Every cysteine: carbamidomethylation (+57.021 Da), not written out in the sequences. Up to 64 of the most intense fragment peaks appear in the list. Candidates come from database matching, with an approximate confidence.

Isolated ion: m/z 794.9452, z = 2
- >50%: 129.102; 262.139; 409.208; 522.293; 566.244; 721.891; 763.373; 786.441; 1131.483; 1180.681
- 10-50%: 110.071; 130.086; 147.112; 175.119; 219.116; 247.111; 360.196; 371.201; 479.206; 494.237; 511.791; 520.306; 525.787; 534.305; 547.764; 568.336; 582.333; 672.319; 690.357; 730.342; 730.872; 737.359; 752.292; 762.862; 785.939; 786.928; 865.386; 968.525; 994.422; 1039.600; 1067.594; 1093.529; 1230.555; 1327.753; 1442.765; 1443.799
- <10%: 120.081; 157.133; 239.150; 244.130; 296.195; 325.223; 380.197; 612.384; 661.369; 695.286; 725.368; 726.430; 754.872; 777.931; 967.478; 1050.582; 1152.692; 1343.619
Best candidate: VRDKLNNQVLFDK
Certainty: high, 99%
Theoretical neutral mass: 1587.8733 Da
Precursor error: +1.6 ppm
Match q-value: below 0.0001
Taxon: Nasonia vitripennis
Precursor neutral mass: 1587.876 Da
Stretches of unproven order: V1-D3, K4-L5, N7-Q8
Assignments: imm(F) = 120.081, y1-H2O = 129.102, y1-NH3 = 130.086, y1 = 147.112, b2-NH3 = 239.150, y2-H2O = 244.130, y2 = 262.139, b3 = 371.201, y3 = 409.208, y4 = 522.293, b9-NH3++ = 525.787, b9++ = 534.305, b10-NH3++ = 582.333, b5 = 612.384, b12++ = 721.891, b6 = 726.430, p-H2O++ = 785.939, p-NH3++ = 786.441, b8 = 968.525, a9 = 1039.600, b9-NH3 = 1050.582, b9 = 1067.594, a10 = 1152.692, b10 = 1180.681, b11 = 1327.753, b12 = 1442.765
Looks chimeric with: M(ox)VLVHELGSEGCSR [z=2] - y1 = 175.119, b2 = 247.111, b3 = 360.196, y4 = 479.206, b6 = 725.368, y8 = 865.386, y9 = 994.422, y10 = 1131.483, y11 = 1230.555

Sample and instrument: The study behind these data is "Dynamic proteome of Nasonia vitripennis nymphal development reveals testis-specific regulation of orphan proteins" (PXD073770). Sample source (organism): Nasonia vitripennis. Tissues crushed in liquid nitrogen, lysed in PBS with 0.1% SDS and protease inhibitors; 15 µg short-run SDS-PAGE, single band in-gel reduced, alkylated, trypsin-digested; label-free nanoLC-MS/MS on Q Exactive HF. Cleavage enzyme: trypsin. MS/MS acquired on Q Exactive HF.